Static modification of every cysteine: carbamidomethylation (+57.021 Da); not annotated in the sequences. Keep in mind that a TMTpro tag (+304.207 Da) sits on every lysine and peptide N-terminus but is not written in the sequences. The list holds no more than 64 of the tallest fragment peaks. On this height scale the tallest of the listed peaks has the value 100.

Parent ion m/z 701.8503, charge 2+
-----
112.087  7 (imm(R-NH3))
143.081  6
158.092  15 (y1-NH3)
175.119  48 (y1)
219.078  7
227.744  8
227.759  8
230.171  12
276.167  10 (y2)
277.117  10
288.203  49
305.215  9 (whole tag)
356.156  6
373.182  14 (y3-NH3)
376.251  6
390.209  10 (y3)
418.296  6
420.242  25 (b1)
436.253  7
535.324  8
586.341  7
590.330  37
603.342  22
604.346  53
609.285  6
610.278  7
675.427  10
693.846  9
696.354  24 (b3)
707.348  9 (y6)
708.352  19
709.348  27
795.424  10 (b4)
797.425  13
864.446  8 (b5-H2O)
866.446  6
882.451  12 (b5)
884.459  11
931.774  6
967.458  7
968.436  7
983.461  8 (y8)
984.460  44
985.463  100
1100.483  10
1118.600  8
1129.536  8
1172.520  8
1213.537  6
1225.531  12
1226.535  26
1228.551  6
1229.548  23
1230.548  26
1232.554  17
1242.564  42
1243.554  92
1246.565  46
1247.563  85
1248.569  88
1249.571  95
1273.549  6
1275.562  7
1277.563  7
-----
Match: DFEVSMNTR [highly likely, 90%]
Modified residues: only the fixed ones; Molecular formula: C53[13C]7H96N14[15N]2O20S; Theoretical neutral mass: 1401.6883 Da; Precursor error: -1.6 ppm; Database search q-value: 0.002; From protein: Trimethylguanosine synthase (TGS1, Q96RS0); Organism: Homo sapiens; Residues whose order the peaks leave open: F2-E3

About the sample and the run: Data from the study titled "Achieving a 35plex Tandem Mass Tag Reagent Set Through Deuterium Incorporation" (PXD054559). The sample is from Homo sapiens. Experimental condition: material: cells. Protease: trypsin. Precursor fragmentation: HCD.